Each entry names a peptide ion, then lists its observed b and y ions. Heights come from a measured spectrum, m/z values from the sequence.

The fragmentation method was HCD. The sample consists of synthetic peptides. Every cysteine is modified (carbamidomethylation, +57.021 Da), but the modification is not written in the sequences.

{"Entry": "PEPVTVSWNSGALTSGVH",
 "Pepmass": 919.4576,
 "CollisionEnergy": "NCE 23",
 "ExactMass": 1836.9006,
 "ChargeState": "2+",
 "mz": [156.077,227.103,255.145,312.167,324.155,399.199,423.224,500.246,524.271,608.291,613.330,623.340,684.367,708.349,710.372,741.389,806.410,828.421,870.931,896.451,942.464,1010.494,1097.526,1128.543,1154.548,1215.575,1225.585,1314.644,1338.669,1415.691,1439.717,1514.760,1526.749,1583.770,1611.812,1682.838],
 "h": [14,16,1,4,4,6,15,7,7,1,4,14,2,2,5,5,100,7,3,3,12,2,1,9,1,28,1,7,2,10,1,1,1,1,6,2],
 "ion": ["y(1)+","b(2)+","y(2)+","y(3)+","b(3)+","y(4)+","b(4)+","y(5)+","b(5)+","y(12)++","y(6)+","b(6)+","y(7)+","y(14)++","b(7)+","y(8)+","y(16)++","y(9)+","y(17)++","b(8)+","y(10)+","b(9)+","b(10)+","y(11)+","b(11)+","y(12)+","b(12)+","y(13)+","b(13)+","y(14)+","b(14)+","y(15)+","b(15)+","b(16)+","y(16)+","b(17)+"]}

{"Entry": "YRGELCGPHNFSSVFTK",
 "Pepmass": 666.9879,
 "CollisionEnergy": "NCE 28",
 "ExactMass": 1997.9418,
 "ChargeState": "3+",
 "mz": [147.113,248.160,395.229,506.236,535.745,582.296,592.767,666.301,668.361,709.817,753.333,802.867,815.430,836.372,840.396,876.402,926.925,929.473],
 "h": [100,62,29,14,41,10,32,52,31,13,45,48,33,28,15,60,15,42],
 "ion": ["y(1)+","y(2)+","y(3)+","b(4)+","b(9)++","y(10)++","b(10)++","b(11)++","y(6)+","b(12)++","b(13)++","b(14)++","y(7)+","b(7)+","y(15)++","b(15)++","b(16)++","y(8)+"]}

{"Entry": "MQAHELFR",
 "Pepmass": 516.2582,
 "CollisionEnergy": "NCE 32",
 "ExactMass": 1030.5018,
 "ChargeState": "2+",
 "mz": [175.119,260.106,322.187,331.143,351.190,386.709,435.271,450.738,468.202,564.314,597.245,701.373,710.329,772.410,857.397,900.469],
 "h": [32,41,9,13,34,26,20,13,4,37,5,47,3,100,2,14],
 "ion": ["y(1)+","b(2)+","y(2)+","b(3)+","y(5)++","y(6)++","y(3)+","y(7)++","b(4)+","y(4)+","b(5)+","y(5)+","b(6)+","y(6)+","b(7)+","y(7)+"]}

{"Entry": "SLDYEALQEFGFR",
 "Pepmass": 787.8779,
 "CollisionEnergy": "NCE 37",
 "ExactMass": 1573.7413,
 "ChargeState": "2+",
 "mz": [175.119,201.123,316.150,379.209,526.277,655.320,783.378,896.462,967.500,1096.542,1259.605,1374.632],
 "h": [41,48,56,17,48,25,45,56,100,53,24,33],
 "ion": ["y(1)+","b(2)+","b(3)+","y(3)+","y(4)+","y(5)+","y(6)+","y(7)+","y(8)+","y(9)+","y(10)+","y(11)+"]}

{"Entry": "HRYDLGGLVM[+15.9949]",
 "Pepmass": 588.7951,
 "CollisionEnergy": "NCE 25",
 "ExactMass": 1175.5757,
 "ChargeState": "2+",
 "mz": [166.053,265.122,294.167,378.206,400.196,435.227,456.738,457.231,506.272,572.258,605.333,685.342,720.360,742.363,799.385,883.423,912.469,1011.537,1039.524],
 "h": [100,56,7,5,10,3,73,26,65,10,4,10,1,8,21,4,82,87,3],
 "ion": ["y(1)+","y(2)+","b(2)+","y(3)+","b(7)++","y(4)+","b(8)++","b(3)+","b(9)++","b(4)+","y(6)+","b(5)+","y(7)+","b(6)+","b(7)+","y(8)+","b(8)+","b(9)+","y(9)+"]}

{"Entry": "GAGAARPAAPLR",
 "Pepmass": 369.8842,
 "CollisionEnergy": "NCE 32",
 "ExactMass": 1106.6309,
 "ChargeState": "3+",
 "mz": [129.066,175.119,186.087,193.132,288.203,312.695,385.256,390.746,426.264,456.293,461.783,467.267,490.293,525.812,527.330,624.383,723.390],
 "h": [15,17,4,1,1,4,4,2,12,2,10,1,100,1,3,22,2],
 "ion": ["b(2)+","y(1)+","b(3)+","y(3)++","y(2)+","y(6)++","y(3)+","y(7)++","y(8)++","y(4)+","y(9)++","b(11)++","y(10)++","y(11)++","y(5)+","y(6)+","b(9)+"]}

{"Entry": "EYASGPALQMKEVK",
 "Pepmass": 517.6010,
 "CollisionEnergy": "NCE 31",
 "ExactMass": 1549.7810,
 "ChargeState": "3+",
 "mz": [147.113,246.181,293.113,503.319,522.299,550.810,594.326,629.845,634.359,762.418,875.502,946.539],
 "h": [69,32,10,7,99,93,100,48,22,35,30,19],
 "ion": ["y(1)+","y(2)+","b(2)+","y(4)+","y(9)++","y(10)++","y(11)++","y(12)++","y(5)+","y(6)+","y(7)+","y(8)+"]}

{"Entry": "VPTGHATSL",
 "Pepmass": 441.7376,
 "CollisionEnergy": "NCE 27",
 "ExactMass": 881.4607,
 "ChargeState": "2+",
 "mz": [110.071,132.102,197.128,219.134,246.632,282.150,298.176,320.182,332.674,343.677,355.198,376.190,391.219,392.203,492.257,528.278,563.294,585.299,664.341,686.347,751.373,783.400],
 "h": [1,6,5,12,1,1,1,2,3,1,1,2,1,100,2,1,3,3,5,16,3,26],
 "ion": ["Imm-H","y(1)+","b(2)+","y(2)+","b(5)++","b(6)++","b(3)+","y(3)+","b(7)++","y(7)++","b(4)+","b(8)++","y(4)+","y(8)++","b(5)+","y(5)+","b(6)+","y(6)+","b(7)+","y(7)+","b(8)+","y(8)+"]}

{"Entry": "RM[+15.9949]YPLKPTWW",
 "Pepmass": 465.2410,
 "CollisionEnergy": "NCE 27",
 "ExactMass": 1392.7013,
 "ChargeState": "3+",
 "mz": [152.576,205.097,234.107,282.634,304.144,391.176,451.749,464.258,467.207,502.273,545.790,589.277,595.313,677.344,717.372,805.439,830.456,927.509],
 "h": [1,100,1,4,11,6,5,5,54,27,2,7,40,58,13,36,3,10],
 "ion": ["b(2)++","y(1)+","b(3)++","b(4)++","b(2)+","y(2)+","b(7)++","y(7)++","b(3)+","b(8)++","y(8)++","y(4)+","b(9)++","b(5)+","y(5)+","b(6)+","y(6)+","y(7)+"]}

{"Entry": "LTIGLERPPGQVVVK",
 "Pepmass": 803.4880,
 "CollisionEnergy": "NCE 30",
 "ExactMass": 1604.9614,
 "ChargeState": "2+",
 "mz": [147.113,215.139,246.181,345.250,385.245,444.318,498.329,581.833,611.369,631.367,639.880,680.901,696.422,746.946,783.472,823.504,1034.599,1108.647,1162.658,1261.726,1278.753,1360.795,1391.837,1459.863],
 "h": [80,40,80,39,27,9,6,58,8,100,8,49,40,13,65,45,11,22,37,69,37,73,9,48],
 "ion": ["y(1)+","b(2)+","y(2)+","y(3)+","b(4)+","y(4)+","b(5)+","b(11)++","y(11)++","b(12)++","y(12)++","b(13)++","y(13)++","y(14)++","b(7)+","y(8)+","b(10)+","y(10)+","b(11)+","b(12)+","y(12)+","b(13)+","y(13)+","b(14)+"]}